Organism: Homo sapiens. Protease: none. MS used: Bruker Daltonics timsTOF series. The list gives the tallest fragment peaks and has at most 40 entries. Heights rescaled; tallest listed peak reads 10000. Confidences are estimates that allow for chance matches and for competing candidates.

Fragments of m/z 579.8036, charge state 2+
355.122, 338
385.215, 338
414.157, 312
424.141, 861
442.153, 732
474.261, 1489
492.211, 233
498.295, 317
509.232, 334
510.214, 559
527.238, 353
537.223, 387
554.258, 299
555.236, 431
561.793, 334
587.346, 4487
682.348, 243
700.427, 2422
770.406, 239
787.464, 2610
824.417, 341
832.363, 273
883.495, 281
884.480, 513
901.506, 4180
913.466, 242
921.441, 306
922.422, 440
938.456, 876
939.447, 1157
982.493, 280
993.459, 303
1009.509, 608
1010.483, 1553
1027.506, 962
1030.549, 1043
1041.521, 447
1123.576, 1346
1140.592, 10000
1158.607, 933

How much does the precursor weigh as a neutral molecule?
M = (m/z − 1.00728) × 2 = 1157.593 Da.

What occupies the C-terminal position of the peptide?
L/I (leucine or isoleucine).

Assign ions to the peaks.
| m/z | ion |
|---|---|
| 474.261 | y4 |
| 587.346 | y5 |
| 700.427 | y6 |
| 787.464 | y7 |
| 901.506 | y8 |
| 1030.549 | y9 |
| 1027.506 | b9 |
| 883.495 | y8-H2O |
| 884.480 | y8-NH3 |
| 355.122 | b3-NH3 |
| 442.153 | b4-NH3 |
| 554.258 | b5-H2O |
| 555.236 | b5-NH3 |
| 824.417 | b7-NH3 |
| 938.456 | b8-H2O |
| 939.447 | b8-NH3 |
| 1009.509 | b9-H2O |
| 1010.483 | b9-NH3 |
| 1158.607 | prec |
| 385.215 | int LRD |
| 498.295 | int ILRD |

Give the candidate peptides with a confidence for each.
QENSILRDAL
Confidence: 0.99

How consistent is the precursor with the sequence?
By calculation the m/z is 579.8093, which means an error of -9.8 ppm.

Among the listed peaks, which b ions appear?
b9.

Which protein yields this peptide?
Ribosome-binding protein 1 (RRBP1, Q9P2E9), residues 800 to 809.

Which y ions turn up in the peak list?
y4, y5, y6, y7, y8 and y9.